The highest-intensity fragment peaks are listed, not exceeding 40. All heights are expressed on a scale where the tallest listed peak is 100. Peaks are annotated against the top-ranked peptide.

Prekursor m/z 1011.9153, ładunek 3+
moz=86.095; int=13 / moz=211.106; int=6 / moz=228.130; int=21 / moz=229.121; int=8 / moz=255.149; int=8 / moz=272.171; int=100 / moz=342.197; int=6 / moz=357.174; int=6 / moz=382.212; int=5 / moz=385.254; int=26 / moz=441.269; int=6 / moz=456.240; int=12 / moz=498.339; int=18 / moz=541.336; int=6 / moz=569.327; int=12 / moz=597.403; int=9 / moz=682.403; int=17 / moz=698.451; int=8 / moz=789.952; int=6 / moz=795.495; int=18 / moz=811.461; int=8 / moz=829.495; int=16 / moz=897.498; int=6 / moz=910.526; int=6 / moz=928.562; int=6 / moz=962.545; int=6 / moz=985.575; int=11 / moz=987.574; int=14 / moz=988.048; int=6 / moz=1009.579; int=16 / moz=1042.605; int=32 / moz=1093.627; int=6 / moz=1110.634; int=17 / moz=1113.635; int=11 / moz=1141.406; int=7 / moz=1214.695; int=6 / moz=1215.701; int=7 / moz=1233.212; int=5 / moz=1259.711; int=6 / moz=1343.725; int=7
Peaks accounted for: 272.171 -> y2, 385.254 -> y3, 498.339 -> y4, 597.403 -> y5, 698.451 -> y6, 829.495 -> y7, 928.562 -> y8, 985.575 -> y9, 1042.605 -> y10, 1113.635 -> y11, 1214.695 -> y12, 1343.725 -> y13, 962.545 -> y19^2, 1233.212 -> y24^2, 228.130 -> b2, 456.240 -> b4, 569.327 -> b5, 682.403 -> b6, 795.495 -> b7, 910.526 -> b8, 1009.579 -> b9, 1110.634 -> b10, 255.149 -> y2-NH3, 211.106 -> b2-NH3, 1093.627 -> b10-NH3, 357.174 -> int. QDL, 441.269 -> int. LLDV, 86.095 -> imm. L/I, 1215.701 -> y12 M+1
ID: VQDLLLLDVTPLSLGIETAGGVMTVLIPR
Estimated confidence: 0.50
Could also be: VQDLLLLDVTPLSLGLETAGGVMTVLIPR [0.50]
I/L variants: identical fragment masses.
Measured neutral mass: 3032.724 Da

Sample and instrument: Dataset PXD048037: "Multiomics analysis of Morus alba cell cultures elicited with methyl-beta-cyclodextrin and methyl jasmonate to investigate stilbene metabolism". The sample analysed here came from Morus alba. Recorded for this sample: material: suspension culture cells; extract: total protein, phenol extraction, tryptic digest. Peptides were generated by digestion with trypsin. Note that the data were acquired on 6550 iFunnel Q-TOF LC/MS with CID fragmentation.